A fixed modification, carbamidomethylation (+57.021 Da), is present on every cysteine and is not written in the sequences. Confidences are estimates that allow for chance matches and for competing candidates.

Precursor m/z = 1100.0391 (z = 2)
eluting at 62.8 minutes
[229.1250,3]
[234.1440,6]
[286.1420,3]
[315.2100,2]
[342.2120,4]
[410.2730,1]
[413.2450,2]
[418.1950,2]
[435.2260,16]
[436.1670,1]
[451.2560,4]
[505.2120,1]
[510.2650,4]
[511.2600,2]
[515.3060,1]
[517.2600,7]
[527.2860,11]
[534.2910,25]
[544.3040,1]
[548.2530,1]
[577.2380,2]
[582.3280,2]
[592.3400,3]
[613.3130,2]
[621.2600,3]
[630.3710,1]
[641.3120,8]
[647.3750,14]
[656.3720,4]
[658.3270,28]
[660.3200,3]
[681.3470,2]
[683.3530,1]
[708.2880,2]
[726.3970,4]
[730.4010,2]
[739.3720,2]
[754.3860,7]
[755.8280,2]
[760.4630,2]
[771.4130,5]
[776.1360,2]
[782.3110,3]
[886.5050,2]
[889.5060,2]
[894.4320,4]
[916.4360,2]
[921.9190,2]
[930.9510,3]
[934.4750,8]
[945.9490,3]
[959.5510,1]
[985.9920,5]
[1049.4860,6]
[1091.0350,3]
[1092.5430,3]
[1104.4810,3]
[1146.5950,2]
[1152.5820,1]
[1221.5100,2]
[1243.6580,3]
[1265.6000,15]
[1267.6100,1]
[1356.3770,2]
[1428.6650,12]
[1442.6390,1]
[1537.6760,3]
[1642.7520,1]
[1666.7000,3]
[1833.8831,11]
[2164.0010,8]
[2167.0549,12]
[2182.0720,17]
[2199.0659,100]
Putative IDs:
1. LDIANMLYDTCELIVSNSK (99%)
Modifications: only the fixed ones | Error: +1.7 ppm | Intensity explained: 42% | Backbone bonds with an ion: 12 of 18 | Protein: Protein translocase subunit SecA (secA, A0A1M5JL05) | Location: 825-843
Ions assigned: 658.33 [b6], 534.29 [y5], 435.23 [y4], 1265.60 [y11], 647.38 [y6], 1428.67 [y12], 1833.88 [b16-H2O], 527.29 [b5], 934.48 [b8], 754.39 [b7-NH3], 517.26 [y5-NH3], 234.14 [y2], 771.41 [b7], 985.99 [y17(2+)], 510.27 [b5-NH3], 1091.04 [p-H2O(2+)], 413.25 [b4], 418.20 [y4-NH3], 889.51 [y8], 760.46 [y7]

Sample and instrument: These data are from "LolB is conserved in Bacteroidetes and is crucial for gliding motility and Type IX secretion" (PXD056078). This sample is of Flavobacterium johnsoniae origin. The digesting enzyme was trypsin. Instrument | timsTOF Pro.